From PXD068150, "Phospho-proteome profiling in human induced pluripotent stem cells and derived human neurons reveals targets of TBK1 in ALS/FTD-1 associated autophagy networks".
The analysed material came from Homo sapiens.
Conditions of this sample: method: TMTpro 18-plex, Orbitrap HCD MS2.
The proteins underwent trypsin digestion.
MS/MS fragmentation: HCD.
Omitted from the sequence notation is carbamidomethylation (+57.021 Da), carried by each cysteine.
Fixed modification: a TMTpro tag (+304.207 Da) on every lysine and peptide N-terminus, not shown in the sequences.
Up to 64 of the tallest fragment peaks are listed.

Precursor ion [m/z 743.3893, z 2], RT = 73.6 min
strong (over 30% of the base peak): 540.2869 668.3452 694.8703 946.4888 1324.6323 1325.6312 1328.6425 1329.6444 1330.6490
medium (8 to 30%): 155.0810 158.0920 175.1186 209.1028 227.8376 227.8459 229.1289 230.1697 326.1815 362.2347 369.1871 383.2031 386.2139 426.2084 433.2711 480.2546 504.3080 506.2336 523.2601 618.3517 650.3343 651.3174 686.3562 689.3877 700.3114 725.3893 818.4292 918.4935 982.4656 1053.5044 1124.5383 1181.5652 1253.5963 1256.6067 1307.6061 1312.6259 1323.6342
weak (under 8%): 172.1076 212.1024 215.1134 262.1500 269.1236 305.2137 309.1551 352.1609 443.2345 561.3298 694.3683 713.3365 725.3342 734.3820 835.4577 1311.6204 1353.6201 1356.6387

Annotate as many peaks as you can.
y1 +R 175.1186, y4 +PGG 386.2139, y5 +G 443.2345, y6 +P 540.2869, y7 +Q 668.3452, y11 982.4656, y12 +A 1053.5044, y13 +A 1124.5383, b1 +G 362.2347, b2 +A 433.2711, b3 +A 504.3080, b4 +G 561.3298, b5 +G 618.3517, b6 +A 689.3877, b7 +E 818.4292, b8 +Q 946.4888, y1-NH3 158.0920, y2-NH3 215.1134, y4-NH3 369.1871, y5-NH3 426.2084, y6-NH3 523.2601, y7-NH3 651.3174, a8 918.4935, p-H2O^2 734.3820, int(GPG) 212.1024, int(GPGG) 269.1236, int(PGPG) 309.1551, whole tag 305.2137

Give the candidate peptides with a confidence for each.
GAAGGAEQPGPGGR
Conf.: almost certain
Alternative assignments: none found

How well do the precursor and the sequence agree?
From the calculated m/z, 743.3901, an error of -1.1 ppm follows.

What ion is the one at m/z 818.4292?
The peak at m/z 818.4292 comes from b7, that is, the first 7 residues (GAAGGAE), charge 1+.

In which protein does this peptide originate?
Ethanolamine-phosphate cytidylyltransferase (PCYT2, Q99447), residues 7 to 20.